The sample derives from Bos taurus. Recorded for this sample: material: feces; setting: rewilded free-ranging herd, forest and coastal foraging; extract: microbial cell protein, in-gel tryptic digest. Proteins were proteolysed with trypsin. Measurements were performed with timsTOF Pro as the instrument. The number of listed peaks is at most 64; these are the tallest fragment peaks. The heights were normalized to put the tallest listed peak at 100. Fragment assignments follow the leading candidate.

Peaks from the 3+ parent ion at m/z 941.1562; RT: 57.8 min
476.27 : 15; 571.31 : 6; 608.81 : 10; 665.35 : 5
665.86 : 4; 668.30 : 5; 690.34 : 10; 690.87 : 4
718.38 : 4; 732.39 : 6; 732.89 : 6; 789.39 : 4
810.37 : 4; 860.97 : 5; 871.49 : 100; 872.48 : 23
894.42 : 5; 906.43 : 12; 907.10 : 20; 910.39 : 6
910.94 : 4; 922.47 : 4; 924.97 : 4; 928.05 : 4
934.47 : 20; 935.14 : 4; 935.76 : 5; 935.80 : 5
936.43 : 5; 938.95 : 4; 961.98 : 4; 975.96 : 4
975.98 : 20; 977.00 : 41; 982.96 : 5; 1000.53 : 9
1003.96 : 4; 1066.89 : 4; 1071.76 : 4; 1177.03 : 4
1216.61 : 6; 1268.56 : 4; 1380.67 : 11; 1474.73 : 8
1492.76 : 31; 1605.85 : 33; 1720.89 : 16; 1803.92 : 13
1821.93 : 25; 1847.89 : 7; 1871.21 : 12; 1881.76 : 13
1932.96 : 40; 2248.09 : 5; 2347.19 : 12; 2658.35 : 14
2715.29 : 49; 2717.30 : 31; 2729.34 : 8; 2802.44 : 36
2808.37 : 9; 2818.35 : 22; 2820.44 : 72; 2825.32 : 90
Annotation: y4 (476.27) | y8 (871.49) | y9 +E (1000.53) | y12^2+ +LDT (665.35) | y16^2+ (924.97) | b9 (872.48) | b12 +TEN (1216.61) | b12^2+ (608.81) | b13^2+ +Y (690.34) | b14 +I (1492.76) | b15 +L (1605.85) | b16 +D (1720.89) | b17 +T (1821.93) | b18^2+ +E (975.98) | b17-18 (1803.92) | b18-18 (1932.96) | b25-17 (2658.35) | p-18^3+ (935.14)
Possible sequences: {"SSVLSVNGKTENYILDTEPGLQESLK": "probable"}
Mods: none; Theoretical neutral mass: 2820.4393 Da; Intensity explained: 39%; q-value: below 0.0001; Protein's organism: Bos taurus; Precursor neutral mass: 2820.447 Da